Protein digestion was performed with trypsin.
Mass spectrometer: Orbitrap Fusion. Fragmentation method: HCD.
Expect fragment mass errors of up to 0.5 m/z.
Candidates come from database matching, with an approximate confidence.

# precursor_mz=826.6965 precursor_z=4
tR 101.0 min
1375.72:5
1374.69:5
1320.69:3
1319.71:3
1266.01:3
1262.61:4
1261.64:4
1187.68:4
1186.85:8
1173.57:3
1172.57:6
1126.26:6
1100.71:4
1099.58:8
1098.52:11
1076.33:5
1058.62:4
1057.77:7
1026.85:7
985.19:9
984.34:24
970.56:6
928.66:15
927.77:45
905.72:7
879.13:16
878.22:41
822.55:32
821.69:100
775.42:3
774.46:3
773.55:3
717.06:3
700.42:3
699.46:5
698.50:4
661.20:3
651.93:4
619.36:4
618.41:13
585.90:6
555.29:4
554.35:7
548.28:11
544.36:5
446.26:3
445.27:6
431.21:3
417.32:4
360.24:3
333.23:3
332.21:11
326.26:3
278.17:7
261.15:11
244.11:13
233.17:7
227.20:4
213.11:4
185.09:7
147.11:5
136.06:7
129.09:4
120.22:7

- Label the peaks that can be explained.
  147.11 [y1]; 244.11 [y2]; 618.41 [y5]; 651.93 [y11^2]; 821.69 [y14^2]; 878.22 [y15^2]; 927.77 [y16^2]; 984.34 [y17^2]; 1057.77 [y18^2]; 1186.85 [y22^2]; 261.15 [b2]; 332.21 [b3]; 445.27 [b4]; 544.36 [b5]; 129.09 [y1-18]; 227.20 [y2-17]; 1172.57 [b13-18]; 1319.71 [b14-18]; 233.17 [a2]; 136.06 [imm(Y)]; 619.36 [y5+i]; 1173.57 [b13-18+i]

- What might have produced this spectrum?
  FLAIVTESAGGGSFLVIPLEQTGRIEPNYPK - 0.99

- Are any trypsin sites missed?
  Yes: after R24 (1 in all).